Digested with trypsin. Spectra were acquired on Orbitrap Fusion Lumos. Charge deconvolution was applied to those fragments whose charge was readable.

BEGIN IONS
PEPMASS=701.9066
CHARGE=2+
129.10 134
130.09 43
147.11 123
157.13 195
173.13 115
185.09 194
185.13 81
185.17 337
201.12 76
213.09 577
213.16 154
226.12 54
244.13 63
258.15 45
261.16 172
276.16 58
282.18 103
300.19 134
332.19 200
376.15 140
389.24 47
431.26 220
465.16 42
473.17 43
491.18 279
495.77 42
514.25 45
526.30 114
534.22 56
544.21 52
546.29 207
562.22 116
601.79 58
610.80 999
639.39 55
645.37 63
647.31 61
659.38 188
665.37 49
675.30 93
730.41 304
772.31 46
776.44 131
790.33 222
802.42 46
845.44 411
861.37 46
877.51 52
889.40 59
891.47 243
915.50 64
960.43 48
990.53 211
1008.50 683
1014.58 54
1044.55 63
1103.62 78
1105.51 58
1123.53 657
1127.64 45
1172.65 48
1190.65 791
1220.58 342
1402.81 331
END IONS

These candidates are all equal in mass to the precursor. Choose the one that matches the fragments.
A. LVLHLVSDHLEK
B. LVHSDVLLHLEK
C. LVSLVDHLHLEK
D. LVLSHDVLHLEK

Chosen: C (LVSLVDHLHLEK). b and y ions with a match: 10 for A, 11 for B, 16 for C and 14 for D.

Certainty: 99%
Fragment assignments: 147.11 -> y1, 276.16 -> y2, 389.24 -> y3, 526.30 -> y4, 639.39 -> y5, 776.44 -> y6, 891.47 -> y7, 990.53 -> y8, 495.77 -> y8++, 1103.62 -> y9, 1190.65 -> y10, 645.37 -> y11++, 213.16 -> b2, 300.19 -> b3, 877.51 -> b8, 1014.58 -> b9, 129.10 -> y1-H2O, 130.09 -> y1-NH3, 258.15 -> y2-H2O, 1172.65 -> y10-H2O, 282.18 -> b3-H2O, 185.17 -> a2, 1402.81 -> p